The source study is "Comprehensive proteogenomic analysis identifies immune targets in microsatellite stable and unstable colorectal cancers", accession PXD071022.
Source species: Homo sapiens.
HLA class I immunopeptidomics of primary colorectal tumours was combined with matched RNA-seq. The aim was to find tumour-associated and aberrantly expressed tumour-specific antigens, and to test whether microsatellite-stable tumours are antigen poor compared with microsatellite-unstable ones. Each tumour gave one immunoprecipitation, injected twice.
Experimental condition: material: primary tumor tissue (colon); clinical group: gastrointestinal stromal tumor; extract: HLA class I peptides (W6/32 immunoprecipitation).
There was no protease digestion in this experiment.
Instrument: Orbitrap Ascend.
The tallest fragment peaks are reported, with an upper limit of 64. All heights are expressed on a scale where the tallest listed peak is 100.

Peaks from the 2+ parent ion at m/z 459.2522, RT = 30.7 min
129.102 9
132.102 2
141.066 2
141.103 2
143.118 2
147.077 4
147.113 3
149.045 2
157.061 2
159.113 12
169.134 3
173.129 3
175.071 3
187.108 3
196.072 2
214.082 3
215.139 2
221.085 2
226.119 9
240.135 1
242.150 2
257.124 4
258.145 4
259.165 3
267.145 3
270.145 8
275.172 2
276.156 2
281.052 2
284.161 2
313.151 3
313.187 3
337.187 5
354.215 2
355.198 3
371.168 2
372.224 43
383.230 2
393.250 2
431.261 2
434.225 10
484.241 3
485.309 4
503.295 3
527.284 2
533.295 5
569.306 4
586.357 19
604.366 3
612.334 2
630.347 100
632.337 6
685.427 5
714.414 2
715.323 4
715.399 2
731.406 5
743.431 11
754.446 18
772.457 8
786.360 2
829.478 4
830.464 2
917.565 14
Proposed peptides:
- SSLPVSAEK	99%
Mods: none
Chemical formula: C39H68N10O15
Calculated monoisotopic mass: 916.4866 Da
Precursor mass error: +3.6 ppm
Intensity explained: 46%
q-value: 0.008
From protein: Kinesin-like protein KIF16B (KIF16B, Q96L93)
Taxon: Homo sapiens
Peak assignments:
129.102,y1-H2O+
147.077,a2+
147.113,y1+
157.061,b2-H2O+
159.113,internal VS-CO
175.071,b2+
187.108,internal VS
258.145,y2-H2O+
270.145,b3-H2O+
276.156,y2+
284.161,internal PVS
355.198,internal PVSA
434.225,y4+
484.241,internal PVSAE
533.295,y5+
612.334,y6-H2O+
630.347,y6+
743.431,y7+
830.464,y8+